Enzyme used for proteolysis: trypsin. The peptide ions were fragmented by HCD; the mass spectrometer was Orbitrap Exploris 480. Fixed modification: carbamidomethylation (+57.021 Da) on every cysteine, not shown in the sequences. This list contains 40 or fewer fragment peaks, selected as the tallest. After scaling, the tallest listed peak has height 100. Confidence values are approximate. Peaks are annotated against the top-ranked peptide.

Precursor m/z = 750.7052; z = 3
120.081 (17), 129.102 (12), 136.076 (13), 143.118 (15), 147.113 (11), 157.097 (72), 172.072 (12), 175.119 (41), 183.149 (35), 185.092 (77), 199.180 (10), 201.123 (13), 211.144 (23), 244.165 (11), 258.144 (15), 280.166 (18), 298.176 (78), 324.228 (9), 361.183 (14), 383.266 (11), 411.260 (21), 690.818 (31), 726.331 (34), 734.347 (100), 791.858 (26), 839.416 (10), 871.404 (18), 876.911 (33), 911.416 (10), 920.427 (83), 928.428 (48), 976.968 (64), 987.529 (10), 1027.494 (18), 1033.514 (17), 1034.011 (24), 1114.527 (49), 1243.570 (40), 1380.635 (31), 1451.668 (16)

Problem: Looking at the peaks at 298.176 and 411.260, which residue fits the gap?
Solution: The peaks are 113.084 apart, matching leucine or isoleucine (L/I) with residue mass 113.084.

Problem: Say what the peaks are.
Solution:
* 175.12 = y1 +R
* 361.18 = y3 +AD
* 734.35 = y6 +PFE
* 871.40 = y7 +H
* 928.43 = y8 +G
* 1027.49 = y9 +V
* 1114.53 = y10 +S
* 1243.57 = y11 +E
* 1380.64 = y12 +H
* 690.82 = y12²⁺
* 1451.67 = y13 +A
* 726.33 = y13²⁺
* 791.86 = y14²⁺ +M
* 876.91 = y16²⁺ +GI
* 920.43 = y17²⁺ +S
* 976.97 = y18²⁺ +L
* 1033.51 = y19²⁺ +I
* 185.09 = b2 +SP
* 298.18 = b3 +I
* 411.26 = b4 +L
* 280.17 = b3-H2O
* 157.10 = a2
* 383.27 = a4
* 183.15 = internal PI-CO
* 201.12 = internal LS
* 211.14 = internal PI
* 258.14 = internal LSG
* 324.23 = internal PIL
* 120.08 = imm F
* 1034.01 = y19²⁺ iso1

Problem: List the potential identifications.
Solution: SPILSGIMAHESVGHPFEADR, near certain

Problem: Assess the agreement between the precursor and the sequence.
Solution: The calculated m/z equals 750.7039; accordingly, the error equals +1.7 ppm.

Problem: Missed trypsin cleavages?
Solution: It has none.

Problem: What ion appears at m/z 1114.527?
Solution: That peak, m/z 1114.527, is y10: the last 10 residues (SVGHPFEADR), charge 1+.